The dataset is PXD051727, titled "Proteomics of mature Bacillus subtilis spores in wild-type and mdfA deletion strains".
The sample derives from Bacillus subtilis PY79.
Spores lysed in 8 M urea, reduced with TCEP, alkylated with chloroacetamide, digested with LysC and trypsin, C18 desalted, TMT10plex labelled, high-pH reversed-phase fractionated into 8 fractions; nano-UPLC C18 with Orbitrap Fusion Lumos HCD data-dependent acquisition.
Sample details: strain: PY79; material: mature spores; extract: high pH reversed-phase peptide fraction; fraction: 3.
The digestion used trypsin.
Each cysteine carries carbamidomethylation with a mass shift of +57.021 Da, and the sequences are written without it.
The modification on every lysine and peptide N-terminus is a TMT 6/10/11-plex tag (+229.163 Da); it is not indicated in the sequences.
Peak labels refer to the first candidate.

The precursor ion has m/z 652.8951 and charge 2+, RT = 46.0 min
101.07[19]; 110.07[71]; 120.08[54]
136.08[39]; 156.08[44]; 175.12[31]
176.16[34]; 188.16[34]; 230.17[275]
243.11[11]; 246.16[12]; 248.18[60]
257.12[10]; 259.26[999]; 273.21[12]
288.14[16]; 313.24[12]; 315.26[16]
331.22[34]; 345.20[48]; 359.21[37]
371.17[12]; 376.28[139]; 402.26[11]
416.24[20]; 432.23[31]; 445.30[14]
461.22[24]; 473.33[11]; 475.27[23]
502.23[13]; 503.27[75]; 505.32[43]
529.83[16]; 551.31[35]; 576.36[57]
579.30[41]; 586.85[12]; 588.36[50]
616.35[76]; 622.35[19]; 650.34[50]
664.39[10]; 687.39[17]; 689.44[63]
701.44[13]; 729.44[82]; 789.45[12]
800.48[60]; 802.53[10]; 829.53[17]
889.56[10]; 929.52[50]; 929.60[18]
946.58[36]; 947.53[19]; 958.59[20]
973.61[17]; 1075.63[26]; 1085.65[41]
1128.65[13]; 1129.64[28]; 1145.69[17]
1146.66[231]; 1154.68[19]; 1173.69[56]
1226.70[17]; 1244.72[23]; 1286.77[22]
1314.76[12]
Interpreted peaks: y1 (376.28); y2 (505.32); y3 (576.36); y4 (689.44); y5 (802.53); y6 (889.56); y7 (946.58); b1 (359.21); b2 (416.24); b3 (503.27); b4 (616.35); b5 (729.44); b6 (800.48); b7 (929.52); a1 (331.22); a3 (475.27); a4 (588.36); a5 (701.44); tag ion (230.17)
Best match: EGSILAEK (prob. 99%)
Formula: C52[13C]8H103N11[15N]2O18
Calculated monoisotopic mass: 1303.7753 Da
Precursor error: +0.3 ppm
Share of listed intensity explained: 32%
Protein's organism: Bacillus subtilis
Order taken from the database: none